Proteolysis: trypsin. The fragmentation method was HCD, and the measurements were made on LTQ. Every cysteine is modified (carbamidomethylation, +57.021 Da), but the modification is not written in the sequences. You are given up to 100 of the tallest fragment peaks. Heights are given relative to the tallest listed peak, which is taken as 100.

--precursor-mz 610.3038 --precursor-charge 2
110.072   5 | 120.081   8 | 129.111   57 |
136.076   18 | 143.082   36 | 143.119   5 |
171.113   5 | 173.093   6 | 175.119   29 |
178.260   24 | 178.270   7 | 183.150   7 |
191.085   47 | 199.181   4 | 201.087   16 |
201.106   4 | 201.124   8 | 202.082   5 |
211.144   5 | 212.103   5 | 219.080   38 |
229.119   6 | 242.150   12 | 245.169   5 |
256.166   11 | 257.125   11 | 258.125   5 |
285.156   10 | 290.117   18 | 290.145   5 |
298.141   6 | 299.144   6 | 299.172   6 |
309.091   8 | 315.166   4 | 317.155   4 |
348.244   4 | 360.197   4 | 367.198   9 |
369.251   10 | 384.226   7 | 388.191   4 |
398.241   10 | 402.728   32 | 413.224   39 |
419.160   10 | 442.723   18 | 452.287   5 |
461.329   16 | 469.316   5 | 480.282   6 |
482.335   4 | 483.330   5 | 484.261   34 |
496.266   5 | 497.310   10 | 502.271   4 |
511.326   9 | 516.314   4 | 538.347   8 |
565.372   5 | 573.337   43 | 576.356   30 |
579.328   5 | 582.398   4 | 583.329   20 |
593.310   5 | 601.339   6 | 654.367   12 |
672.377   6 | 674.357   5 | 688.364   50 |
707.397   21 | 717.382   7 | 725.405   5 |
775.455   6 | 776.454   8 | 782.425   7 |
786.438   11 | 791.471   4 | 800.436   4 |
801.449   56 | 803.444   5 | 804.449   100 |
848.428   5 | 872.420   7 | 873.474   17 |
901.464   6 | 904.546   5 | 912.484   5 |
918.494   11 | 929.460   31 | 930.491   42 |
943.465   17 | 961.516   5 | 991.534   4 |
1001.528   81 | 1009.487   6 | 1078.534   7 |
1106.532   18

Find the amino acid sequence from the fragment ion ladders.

The precursor is at m/z 610.3038, its charge is 2+, and its neutral mass is 1218.593 Da.

y series | from C-terminus | start H2O + H+ (19.018):
y1 175.119: +156.101 = R
y2 290.145: +115.026 = D
y4 516.314: +226.169 = tentatively L/I + L/I
y5 573.337: +57.023 = G
y6 688.364: +115.027 = D
y7 801.449: +113.085 = L/I
y8 930.491: +129.042 = E
y9 1001.528: +71.037 = A
Remainder from the last y ion to MH+: 218.07 = possibly A + M(+15.99), or M + S

b ladder (N-terminus first), start = proton (1.007):
b2 219.080: +218.073 = possibly A + M(+15.99), or M + S
b3 290.117: +71.037 = A
b4 419.160: +129.043 = E

So far the sequence reads [gap 218.073]AELDG[gap 226.169]DR, with masses in place of the unread parts. Any L could be I.

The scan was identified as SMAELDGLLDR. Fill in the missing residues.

218.073 = SM (calculated 218.073)
226.169 = LL (calculated 226.168)
The whole peptide comes to 1218.591 Da, against 1218.593 measured.

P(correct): 99%
Explained peaks:
175.119: y1
191.085: a2
219.080: b2
290.117: b3
290.145: y2
419.160: b4
516.314: y4
573.337: y5
688.364: y6
801.449: y7
912.484: y8-H2O
930.491: y8
1001.528: y9